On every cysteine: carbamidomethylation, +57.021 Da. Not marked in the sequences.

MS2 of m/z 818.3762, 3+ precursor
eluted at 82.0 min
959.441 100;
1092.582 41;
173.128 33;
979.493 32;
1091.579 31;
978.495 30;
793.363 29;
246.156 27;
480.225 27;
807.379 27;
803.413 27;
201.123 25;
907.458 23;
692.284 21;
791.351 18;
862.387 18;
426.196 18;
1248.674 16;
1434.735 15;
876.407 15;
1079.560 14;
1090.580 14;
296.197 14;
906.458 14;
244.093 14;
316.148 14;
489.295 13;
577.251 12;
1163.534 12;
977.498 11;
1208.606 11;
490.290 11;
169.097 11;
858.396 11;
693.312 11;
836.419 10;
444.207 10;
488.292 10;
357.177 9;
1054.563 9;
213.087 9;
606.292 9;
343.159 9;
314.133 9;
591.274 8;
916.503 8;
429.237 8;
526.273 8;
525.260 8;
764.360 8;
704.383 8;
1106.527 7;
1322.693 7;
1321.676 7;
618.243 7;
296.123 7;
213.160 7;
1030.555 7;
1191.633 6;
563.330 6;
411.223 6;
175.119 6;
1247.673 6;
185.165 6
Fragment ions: 175.119 (y1) | 244.093 (b2) | 246.156 (y2) | 296.123 (int. PDT-H2O) | 314.133 (int. PDT) | 316.148 (int. VDT) | 357.177 (b3) | 480.225 (y9++) | 577.251 (y5) | 618.243 (b5-NH3) | 692.284 (y6) | 791.351 (y7) | 858.396 (b8-H2O) | 862.387 (y8) | 876.407 (b8) | 959.441 (y9) | 1163.534 (y11)
Call: QDLYDLGAPDTTGFPAVDTDDAR 0.99
Chemical formula: C105H157N27O41
Monoisotopic mass: 2452.1030 Da
Mass error: +1.5 ppm
Share of listed intensity explained: 33%
Backbone bonds with an ion: 11 of 22
Species: Ectocarpus siliculosus
Precursor neutral mass: 2452.107 Da
Probably co-isolated: VTILEYLPETSELK [z=2] - 201.123 (b2) | 803.413 (y7) | 916.503 (y8) | 1079.560 (y9) | 1208.606 (y10)

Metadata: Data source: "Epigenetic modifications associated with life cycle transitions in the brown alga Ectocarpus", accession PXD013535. Organism: Ectocarpus siliculosus. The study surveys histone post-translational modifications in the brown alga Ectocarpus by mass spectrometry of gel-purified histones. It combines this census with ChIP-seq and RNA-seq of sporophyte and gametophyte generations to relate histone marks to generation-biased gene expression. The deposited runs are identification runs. The sample: strain: Ec32; material: histones from isolated nuclei; extract: acid-extracted histones, SDS-PAGE gel band, protease digest. Protein cleavage by trypsin. Spectra were acquired by HCD fragmentation; the instrument was Q Exactive HF-X.